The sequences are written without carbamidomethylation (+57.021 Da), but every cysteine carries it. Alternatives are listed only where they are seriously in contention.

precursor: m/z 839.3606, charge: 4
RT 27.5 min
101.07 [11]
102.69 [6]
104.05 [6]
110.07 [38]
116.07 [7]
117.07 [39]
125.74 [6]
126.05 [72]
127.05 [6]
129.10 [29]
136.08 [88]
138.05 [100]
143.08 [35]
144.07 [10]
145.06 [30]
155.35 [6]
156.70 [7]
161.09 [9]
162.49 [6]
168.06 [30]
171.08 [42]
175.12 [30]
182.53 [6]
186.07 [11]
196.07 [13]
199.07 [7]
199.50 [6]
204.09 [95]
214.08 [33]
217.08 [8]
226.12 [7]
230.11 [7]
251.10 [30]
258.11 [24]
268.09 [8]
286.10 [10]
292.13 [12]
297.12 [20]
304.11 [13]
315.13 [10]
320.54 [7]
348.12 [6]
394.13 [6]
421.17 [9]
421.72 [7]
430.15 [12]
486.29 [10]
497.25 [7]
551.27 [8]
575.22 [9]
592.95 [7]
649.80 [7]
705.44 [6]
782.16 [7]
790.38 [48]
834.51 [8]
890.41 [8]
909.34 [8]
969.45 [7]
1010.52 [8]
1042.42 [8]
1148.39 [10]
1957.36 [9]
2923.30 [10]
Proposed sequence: GSSTDYQESMDTDKDDPHGRLEYTEHQGR
Chance of being right: 60%
Peak labels:
* 136.08 = immonium Y
* 790.38 = y13^2
* 117.07 = a2
* 110.07 = immonium H
* 214.08 = b3-H2O
* 145.06 = b2
* 175.12 = y1
* 304.11 = internal-STD
* 430.15 = b5-H2O
* 101.07 = immonium Q
* 315.13 = b4-H2O
* 421.17 = internal-YQE
* 890.41 = y7
* 969.45 = y16^2
* 497.25 = y4
* 127.05 = b2-H2O
* 104.05 = immonium M

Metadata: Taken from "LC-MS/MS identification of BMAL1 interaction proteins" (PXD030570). This one is from Homo sapiens. Protease: trypsin. Measured on Q Exactive (HCD).